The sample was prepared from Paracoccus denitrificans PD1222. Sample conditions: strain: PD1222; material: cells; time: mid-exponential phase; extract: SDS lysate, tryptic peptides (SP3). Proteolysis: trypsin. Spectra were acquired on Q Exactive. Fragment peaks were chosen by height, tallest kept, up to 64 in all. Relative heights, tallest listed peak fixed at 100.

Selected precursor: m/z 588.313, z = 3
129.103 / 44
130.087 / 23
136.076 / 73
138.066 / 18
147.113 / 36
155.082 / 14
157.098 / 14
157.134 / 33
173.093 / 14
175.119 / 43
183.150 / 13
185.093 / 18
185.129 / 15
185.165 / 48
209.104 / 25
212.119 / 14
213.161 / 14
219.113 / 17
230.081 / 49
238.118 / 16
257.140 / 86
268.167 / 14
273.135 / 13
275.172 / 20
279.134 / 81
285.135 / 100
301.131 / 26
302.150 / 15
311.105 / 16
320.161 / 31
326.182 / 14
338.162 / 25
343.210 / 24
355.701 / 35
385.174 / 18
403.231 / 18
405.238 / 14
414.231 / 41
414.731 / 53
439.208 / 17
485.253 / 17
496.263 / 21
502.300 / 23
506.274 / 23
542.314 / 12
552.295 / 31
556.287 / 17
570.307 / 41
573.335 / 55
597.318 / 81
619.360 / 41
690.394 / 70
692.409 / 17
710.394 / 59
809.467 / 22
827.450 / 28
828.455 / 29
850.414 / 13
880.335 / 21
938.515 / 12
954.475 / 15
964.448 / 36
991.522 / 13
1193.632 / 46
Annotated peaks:
147.113	y1+
275.172	y3+
403.231	y4+
502.300	y5+
573.335	y6+
710.394	y7+
355.701	y7++
809.467	y8+
405.238	y8++
938.515	y9+
1193.632	y12+
597.318	y12++
285.135	b2+
570.307	b5+
954.475	b9+
129.103	y1-H2O+
130.087	y1-NH3+
338.162	b3-H2O+
439.208	b4-H2O+
552.295	b5-H2O+
257.140	a2+
542.314	a5+
268.167	int(LPG)
302.150	int(FAT-H2O)
320.161	int(FAT)
385.174	int(PGTE)
Shortlist:
- HFATLPGTEVHAVQGAK (99%)
Modifications: none
Theoretical neutral mass: 1761.9162 Da
Bond coverage: 10 of 16
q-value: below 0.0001
Taxon: Paracoccus denitrificans
Precursor neutral mass: 1761.917 Da
Order not shown by the fragments: H1-F2, A3-L5, P6-T8, G15-A16
Probable second peptide in the scan: ALYHALYPAR, 2+, precursor 587.82. Ions: y1+ 175.119, b2+ 185.129, y3+ 343.210, b4+ 485.253, y4+ 506.274, b5+ 556.287, y5+ 619.360, y6+ 690.394, y7+ 827.450